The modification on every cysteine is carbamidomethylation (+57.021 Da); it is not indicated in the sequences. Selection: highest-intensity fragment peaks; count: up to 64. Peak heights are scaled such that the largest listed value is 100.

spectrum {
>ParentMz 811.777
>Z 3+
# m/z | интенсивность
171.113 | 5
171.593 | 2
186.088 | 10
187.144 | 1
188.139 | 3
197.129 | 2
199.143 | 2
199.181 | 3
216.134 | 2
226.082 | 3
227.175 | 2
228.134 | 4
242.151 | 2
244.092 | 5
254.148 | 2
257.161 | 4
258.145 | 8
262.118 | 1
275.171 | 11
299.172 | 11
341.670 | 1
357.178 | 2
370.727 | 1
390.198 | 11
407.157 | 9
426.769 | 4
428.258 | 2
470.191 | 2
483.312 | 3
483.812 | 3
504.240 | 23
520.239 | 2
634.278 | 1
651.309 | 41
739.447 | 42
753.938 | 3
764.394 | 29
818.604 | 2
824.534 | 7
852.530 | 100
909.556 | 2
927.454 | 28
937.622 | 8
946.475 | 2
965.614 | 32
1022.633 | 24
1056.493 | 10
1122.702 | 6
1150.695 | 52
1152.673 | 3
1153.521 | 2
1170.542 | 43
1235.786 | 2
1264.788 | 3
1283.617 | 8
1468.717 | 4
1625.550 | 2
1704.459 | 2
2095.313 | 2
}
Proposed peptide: GITRPTLIIGQINEYLFNDQK, probability 99%
Modifications: none
Formula: C110H177N29O33
Theoretical neutral mass: 2432.3064 Da
Bonds covered: 15 of 20
From protein: Protein SirB1 N-terminal domain-containing protein (NVIE_002410, A0A060HMN0)
Position in protein: 99-119
Protein's organism: Nitrososphaera viennensis
Observed mass: 2432.309 Da
Stretches of unproven order: G1-I2, T3-R4, P5-L7, Q20-K21
Peak assignments: {"171.113": "b2", "186.088": "int GQ", "199.181": "int LI-28", "226.082": "int NE-18", "227.175": "int LI", "228.134": "int IN", "242.151": "int QI", "244.092": "int NE", "254.148": "b3-18", "257.161": "y2-18", "258.145": "y2-17", "262.118": "int FN", "275.171": "y2", "299.172": "int IGQ", "357.178": "int INE", "390.198": "y3", "407.157": "int NEY", "426.769": "b8^2+", "428.258": "b4", "483.312": "b9^2+", "483.812": "b9^2+ isotope", "504.240": "y4", "520.239": "y8-17^2+", "634.278": "y5-17", "651.309": "y5", "739.447": "b7", "753.938": "b14^2+", "764.394": "y6", "824.534": "a8", "852.530": "b8", "927.454": "y7", "937.622": "a9", "965.614": "b9", "1022.633": "b10", "1056.493": "y8", "1122.702": "a11", "1150.695": "b11", "1153.521": "y9-17", "1170.542": "y9", "1283.617": "y10", "1468.717": "y12"}

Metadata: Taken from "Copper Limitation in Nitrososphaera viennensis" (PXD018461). Sample source (organism): Nitrososphaera viennensis EN76. Experimental condition: strain: EN76; material: cells; treatment: copper limitation (TETA chelator); time: 13 days; extract: TRIzol protein extract. Digestion was done with trypsin. MS instrument: Q Exactive Plus. Multiply charged fragments may be listed at their singly charged m/z, since the data were charge-deconvoluted.